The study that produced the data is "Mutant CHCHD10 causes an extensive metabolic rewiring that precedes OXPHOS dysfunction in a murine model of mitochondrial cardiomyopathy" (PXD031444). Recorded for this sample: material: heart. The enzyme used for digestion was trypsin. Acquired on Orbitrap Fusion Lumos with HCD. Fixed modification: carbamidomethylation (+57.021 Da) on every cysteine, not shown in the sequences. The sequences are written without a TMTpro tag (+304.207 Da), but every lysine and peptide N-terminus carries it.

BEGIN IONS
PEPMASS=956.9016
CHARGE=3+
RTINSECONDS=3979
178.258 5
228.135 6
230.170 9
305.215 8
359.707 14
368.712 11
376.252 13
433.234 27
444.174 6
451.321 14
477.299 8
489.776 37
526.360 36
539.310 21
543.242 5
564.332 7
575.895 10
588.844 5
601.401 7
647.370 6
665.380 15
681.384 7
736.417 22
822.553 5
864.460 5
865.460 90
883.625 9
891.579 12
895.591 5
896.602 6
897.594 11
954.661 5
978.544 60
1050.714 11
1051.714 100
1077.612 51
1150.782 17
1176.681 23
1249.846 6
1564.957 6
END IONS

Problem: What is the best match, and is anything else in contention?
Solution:
* ATSTAELVVQGEEVVPAKK	high, 99%

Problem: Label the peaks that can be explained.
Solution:
mz,ion
1051.714,y4
865.460,b6
978.544,b7
1077.612,b8
526.360,y4^2
1176.681,b9
736.417,b5
1150.782,y5
665.380,b4
451.321,y1
376.252,b1
575.895,y5^2
883.625,y2
477.299,b2
305.215,whole tag
564.332,b3
601.401,int. PAK
228.135,int. VQ
647.370,b4-H2O
444.174,int. QGEE
1249.846,y6
1564.957,y9
954.661,y3

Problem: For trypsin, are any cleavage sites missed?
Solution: 1, on the C-terminal side of K18.

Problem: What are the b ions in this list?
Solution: b1, b2, b3, b4, b5, b6, b7, b8 and b9.